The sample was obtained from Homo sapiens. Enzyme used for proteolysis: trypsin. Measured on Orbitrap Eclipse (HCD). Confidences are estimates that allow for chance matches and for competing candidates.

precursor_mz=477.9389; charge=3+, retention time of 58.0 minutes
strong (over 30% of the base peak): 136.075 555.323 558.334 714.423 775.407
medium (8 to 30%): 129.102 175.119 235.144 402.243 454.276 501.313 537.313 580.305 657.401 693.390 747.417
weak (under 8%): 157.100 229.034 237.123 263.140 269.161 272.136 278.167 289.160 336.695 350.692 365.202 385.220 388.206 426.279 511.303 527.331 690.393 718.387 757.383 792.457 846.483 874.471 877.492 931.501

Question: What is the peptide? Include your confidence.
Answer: RSPLTYGVGVLNR, 99%

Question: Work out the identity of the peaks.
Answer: 136.075 (Imm-Y), 175.119 (y1), 269.161 (b5-H2O 2+), 272.136 (y2-NH3), 278.167 (b5 2+), 289.160 (y2), 350.692 (b6-H2O 2+), 385.220 (y3-NH3), 388.206 (b7 2+), 402.243 (y3), 426.279 (a4), 454.276 (b4), 501.313 (y4), 527.331 (a5), 537.313 (b5-H2O), 555.323 (b5), 558.334 (y5), 657.401 (y6), 690.393 (a6), 714.423 (y7), 718.387 (b6), 747.417 (a7), 775.407 (b7), 846.483 (a8), 874.471 (b8), 877.492 (y8), 931.501 (b9)

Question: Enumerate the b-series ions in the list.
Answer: b4, b5, b6, b7, b8 and b9.

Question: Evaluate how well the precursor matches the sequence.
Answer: The deviation from the calculated m/z of 477.9404 is -3.2 ppm.

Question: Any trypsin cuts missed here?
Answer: Uncut after R1; total 1.